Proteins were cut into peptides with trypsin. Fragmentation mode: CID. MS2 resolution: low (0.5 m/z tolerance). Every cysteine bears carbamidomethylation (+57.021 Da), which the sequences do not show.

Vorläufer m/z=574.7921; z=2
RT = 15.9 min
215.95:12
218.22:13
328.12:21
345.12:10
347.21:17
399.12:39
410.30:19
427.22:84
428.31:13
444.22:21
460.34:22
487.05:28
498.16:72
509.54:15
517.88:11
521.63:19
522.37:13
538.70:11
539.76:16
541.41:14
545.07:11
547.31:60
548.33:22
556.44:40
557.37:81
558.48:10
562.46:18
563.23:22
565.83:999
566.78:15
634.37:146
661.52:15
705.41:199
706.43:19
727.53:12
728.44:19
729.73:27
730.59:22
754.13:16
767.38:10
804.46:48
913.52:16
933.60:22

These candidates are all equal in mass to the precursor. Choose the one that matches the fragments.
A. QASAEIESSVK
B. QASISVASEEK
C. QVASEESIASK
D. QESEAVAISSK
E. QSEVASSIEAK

E fits best. Compare the matched b and y ions: 2 for A, 2 for B, 1 for C, 3 for D and 11 for E.

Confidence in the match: 99%
Assignments:
- b3-NH3, 328.12
- b4-NH3, 427.22
- b4-NH3 iso1, 428.31
- b4, 444.22
- y4, 460.34
- b5-NH3, 498.16
- y5, 547.31
- y5 iso1, 548.33
- parent-H2O++, 565.83
- y6, 634.37
- y7, 705.41
- y7 iso1, 706.43
- y8, 804.46
- y9, 933.60